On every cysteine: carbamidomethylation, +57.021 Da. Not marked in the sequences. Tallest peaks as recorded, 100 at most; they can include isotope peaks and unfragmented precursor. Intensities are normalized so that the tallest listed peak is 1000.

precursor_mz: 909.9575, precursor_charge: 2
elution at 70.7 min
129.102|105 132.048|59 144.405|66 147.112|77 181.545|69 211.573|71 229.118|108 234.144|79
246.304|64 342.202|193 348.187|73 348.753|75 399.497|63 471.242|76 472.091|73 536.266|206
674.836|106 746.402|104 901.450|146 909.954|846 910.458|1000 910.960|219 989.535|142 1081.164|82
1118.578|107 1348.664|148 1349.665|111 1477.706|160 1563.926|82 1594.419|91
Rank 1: (fo)-SLLETEESRPISTGGSK [probable, 90%]
Elemental formula: C75H127N21O31 | Precursor error: -0.1 ppm | Bond coverage: 10 of 16 | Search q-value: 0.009 | Precursor neutral mass: 1817.900 Da | Residues the ladder does not order: S1-L2, T5-E6, S8-R9, P10-I11, S12-T13
Ions assigned: y1-H2O 129.102 | y1 147.112 | b2 229.118 | y2 234.144 | b3 342.202 | y4 348.187 | b4 471.242 | y6 536.266 | y13++ 674.836 | y8 746.402 | precursor-NH3++ 901.450 | precursor++ 909.954 | precursor++ 13C 910.458 | precursor++ 13C2 910.960 | y10 989.535 | y11 1118.578 | y13 1348.664 | y13 13C 1349.665 | y14 1477.706

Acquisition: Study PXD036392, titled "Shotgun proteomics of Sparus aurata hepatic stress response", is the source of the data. Sample: Sparus aurata. Conditions of this sample: material: liver; trial: overcrowding; time: 54 days. Peptides were generated by digestion with trypsin. What were the spectra measured on? Q Exactive.